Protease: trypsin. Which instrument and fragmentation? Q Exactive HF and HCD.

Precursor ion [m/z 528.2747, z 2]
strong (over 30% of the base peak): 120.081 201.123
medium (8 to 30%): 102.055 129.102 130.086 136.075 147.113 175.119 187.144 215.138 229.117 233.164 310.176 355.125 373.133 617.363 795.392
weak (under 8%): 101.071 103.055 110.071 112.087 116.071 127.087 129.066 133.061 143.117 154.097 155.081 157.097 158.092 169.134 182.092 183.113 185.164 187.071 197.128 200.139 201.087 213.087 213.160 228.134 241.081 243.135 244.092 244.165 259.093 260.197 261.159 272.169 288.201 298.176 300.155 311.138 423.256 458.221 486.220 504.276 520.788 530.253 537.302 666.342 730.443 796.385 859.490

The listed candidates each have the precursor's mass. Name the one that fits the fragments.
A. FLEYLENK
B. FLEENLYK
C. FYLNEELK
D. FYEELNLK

Answer: B (FLEENLYK). Looking at matched b and y ions, we get 4 for A, 7 for B, 3 for C and 4 for D.

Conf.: 99%
Fragment annotation: 102.055 E immonium; 120.081 F immonium; 129.102 y1-H2O; 130.086 y1-NH3; 136.075 Y immonium; 147.113 y1; 233.164 a2; 261.159 b2; 310.176 y2; 355.125 int EEN-H2O; 373.133 int EEN; 423.256 y3; 486.220 int LEEN; 537.302 y4; 666.342 y5; 795.392 y6